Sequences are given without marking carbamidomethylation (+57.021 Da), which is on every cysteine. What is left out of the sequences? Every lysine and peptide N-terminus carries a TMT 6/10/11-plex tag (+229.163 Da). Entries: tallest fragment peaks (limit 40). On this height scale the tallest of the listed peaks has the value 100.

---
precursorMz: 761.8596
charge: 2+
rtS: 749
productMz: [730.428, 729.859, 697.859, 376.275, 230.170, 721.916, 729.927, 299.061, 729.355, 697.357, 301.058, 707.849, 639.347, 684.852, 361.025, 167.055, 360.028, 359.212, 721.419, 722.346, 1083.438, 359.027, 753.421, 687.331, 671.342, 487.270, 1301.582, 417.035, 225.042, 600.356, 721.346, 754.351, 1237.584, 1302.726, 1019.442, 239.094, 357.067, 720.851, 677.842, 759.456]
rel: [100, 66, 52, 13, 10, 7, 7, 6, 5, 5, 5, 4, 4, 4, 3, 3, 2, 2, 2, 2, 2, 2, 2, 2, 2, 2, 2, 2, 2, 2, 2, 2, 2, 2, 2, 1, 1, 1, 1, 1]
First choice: GM[Oxidation]M[Oxidation]CYQDK - 0.60
Measured neutral mass: 1521.705 Da
Marked peaks: y1 376.275; b7-CH4SO 1083.438; parent-CH4SO(2+) 729.859; intact tag 230.170

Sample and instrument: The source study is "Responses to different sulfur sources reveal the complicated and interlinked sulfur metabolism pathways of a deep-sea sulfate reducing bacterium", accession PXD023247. The sample under study is from Oceanidesulfovibrio marinus. Recorded for this sample: run type: fraction series; strain: CS1; material: cells. Enzymatic digestion was performed using trypsin. The fragmentation method was HCD, and the measurements were made on Q Exactive Plus.